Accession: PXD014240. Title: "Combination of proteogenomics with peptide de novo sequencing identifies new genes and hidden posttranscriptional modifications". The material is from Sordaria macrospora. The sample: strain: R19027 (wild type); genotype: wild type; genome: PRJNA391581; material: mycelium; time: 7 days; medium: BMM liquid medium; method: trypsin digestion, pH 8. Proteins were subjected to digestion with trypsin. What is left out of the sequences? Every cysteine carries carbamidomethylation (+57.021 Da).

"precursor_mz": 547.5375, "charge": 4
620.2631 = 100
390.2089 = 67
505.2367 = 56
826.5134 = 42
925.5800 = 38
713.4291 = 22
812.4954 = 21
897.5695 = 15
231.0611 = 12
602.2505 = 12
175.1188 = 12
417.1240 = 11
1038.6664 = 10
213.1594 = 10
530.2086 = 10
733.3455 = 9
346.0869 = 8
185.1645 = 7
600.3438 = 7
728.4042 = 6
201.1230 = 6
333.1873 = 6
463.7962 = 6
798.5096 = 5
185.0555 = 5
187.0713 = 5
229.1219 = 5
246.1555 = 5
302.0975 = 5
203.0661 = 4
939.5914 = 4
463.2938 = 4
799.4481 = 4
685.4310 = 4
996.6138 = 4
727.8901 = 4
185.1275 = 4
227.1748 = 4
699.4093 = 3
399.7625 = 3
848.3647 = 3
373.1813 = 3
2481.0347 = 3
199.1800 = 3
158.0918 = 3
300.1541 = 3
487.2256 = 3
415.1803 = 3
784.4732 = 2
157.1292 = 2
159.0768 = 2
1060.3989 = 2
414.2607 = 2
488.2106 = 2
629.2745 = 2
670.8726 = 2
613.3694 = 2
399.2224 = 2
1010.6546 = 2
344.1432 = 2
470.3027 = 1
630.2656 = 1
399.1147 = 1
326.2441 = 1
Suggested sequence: RKDTVLIVLADDDLDDGSAR 0.99
PTMs: none; Molecular formula: C91H155N27O35; Share of listed intensity explained: 81%; Bonds covered: 13 of 19; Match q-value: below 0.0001; Observed mass: 2186.121 Da; Residues whose order the peaks leave open: R1-V5, A10-D12
Explained peaks: {"y_1": 175.1188, "y_2": 246.1555, "y_3": 333.1873, "y_4": 390.2089, "y_5": 505.2367, "y_6": 620.2631, "y_7": 733.3455, "y_8": 848.3647, "b_5": 600.3438, "b_6": 713.4291, "b_7": 826.5134, "b_8": 925.5800, "b_8²⁺": 463.2938, "b_9": 1038.6664, "b_13²⁺": 727.8901, "y_1-NH3": 158.0918, "y_4-NH3": 373.1813, "y_5-H2O": 487.2256, "y_5-NH3": 488.2106, "y_6-H2O": 602.2505, "a_6": 685.4310, "int SA": 159.0768, "int LA": 185.1275, "int VL-CO": 185.1645, "int AD": 187.0713, "int LI-CO": 199.1800, "int TV": 201.1230, "int DD-CO": 203.0661, "int VL": 213.1594, "int LI": 227.1748, "int DD": 231.0611, "int LAD": 300.1541, "int ADD": 302.0975, "int VLI": 326.2441, "int DDL": 344.1432, "int DDD": 346.0869, "int VLAD": 399.2224, "int LADD": 415.1803, "int ADDD": 417.1240}